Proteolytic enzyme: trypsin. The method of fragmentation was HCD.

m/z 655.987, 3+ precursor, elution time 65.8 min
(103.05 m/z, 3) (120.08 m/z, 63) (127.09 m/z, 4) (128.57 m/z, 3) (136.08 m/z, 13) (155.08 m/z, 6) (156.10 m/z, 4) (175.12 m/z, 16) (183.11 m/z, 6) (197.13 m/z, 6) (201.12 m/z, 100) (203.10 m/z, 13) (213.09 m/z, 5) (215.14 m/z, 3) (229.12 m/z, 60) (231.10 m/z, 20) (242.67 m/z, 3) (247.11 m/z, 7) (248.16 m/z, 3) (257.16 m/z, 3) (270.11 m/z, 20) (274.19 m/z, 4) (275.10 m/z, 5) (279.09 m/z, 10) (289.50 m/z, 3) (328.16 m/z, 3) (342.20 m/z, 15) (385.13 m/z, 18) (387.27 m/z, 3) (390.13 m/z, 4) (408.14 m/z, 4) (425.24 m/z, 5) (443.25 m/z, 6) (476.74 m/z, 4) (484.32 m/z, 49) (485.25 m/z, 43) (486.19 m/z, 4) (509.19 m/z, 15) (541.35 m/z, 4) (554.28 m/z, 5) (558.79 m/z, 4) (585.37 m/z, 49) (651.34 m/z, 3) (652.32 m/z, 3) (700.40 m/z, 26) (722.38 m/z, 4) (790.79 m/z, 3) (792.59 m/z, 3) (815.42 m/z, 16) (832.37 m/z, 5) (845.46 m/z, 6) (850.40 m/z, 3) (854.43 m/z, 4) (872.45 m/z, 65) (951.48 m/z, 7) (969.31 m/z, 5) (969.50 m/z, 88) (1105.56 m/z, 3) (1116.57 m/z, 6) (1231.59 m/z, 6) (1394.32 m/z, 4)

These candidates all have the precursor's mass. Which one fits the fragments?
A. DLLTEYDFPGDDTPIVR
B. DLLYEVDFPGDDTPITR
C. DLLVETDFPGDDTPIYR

A, sequence DLLTEYDFPGDDTPIVR. Counting the matched b and y ions gives 17 for A, 3 for B and 3 for C.

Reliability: very strong
Peak assignments:
  120.08 immonium F
  127.09 int(PG-CO)
  136.08 immonium Y
  155.08 int(PG)
  175.12 y(1)+
  197.13 int(LT-H2O)
  201.12 a(2)+
  203.10 int(TE-CO)
  213.09 int(TE-H2O)
  215.14 int(LT)
  229.12 b(2)+
  231.10 int(TE)
  242.67 y(4)++
  257.16 y(2)-NH3+
  270.11 int(PGD)
  274.19 y(2)+
  279.09 int(YD)
  342.20 b(3)+
  385.13 int(PGDD)
  387.27 y(3)+
  390.13 int(EYD-H2O)
  408.14 int(EYD)
  425.24 b(4)-H2O+
  443.25 b(4)+
  476.74 y(9)-NH3++
  484.32 y(4)+
  485.25 y(9)++
  509.19 int(TEYD)
  554.28 b(5)-H2O+
  558.79 y(10)++
  585.37 y(5)+
  700.40 y(6)+
  815.42 y(7)+
  832.37 b(7)-H2O+
  854.43 y(8)-H2O+
  872.45 y(8)+
  951.48 y(9)-H2O+
  969.50 y(9)+
  1116.57 y(10)+
  1231.59 y(11)+